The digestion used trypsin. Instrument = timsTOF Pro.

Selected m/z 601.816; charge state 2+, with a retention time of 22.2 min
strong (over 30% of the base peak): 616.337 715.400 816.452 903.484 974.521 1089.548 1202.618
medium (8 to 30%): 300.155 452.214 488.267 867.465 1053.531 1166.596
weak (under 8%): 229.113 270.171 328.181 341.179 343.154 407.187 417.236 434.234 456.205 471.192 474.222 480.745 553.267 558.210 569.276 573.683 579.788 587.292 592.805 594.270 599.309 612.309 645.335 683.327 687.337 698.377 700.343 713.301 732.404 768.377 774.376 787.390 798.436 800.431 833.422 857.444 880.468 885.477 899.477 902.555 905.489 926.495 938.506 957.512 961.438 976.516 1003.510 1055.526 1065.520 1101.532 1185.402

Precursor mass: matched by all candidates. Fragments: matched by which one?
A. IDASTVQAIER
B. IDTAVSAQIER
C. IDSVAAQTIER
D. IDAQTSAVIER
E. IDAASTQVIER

Choice A (IDASTVQAIER). Number of matched b and y ions: 8 for A, 5 for B, 3 for C, 6 for D and 6 for E.

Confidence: 99%
Ion assignments: y5 at 616.337, y6 at 715.400, y7 at 816.452, y8 at 903.484, y9 at 974.521, y10 at 1089.548, b3 at 300.155, b9 at 899.477, y5-NH3 at 599.309, y6-NH3 at 698.377, y7-H2O at 798.436, y8-H2O at 885.477, b8-H2O at 768.377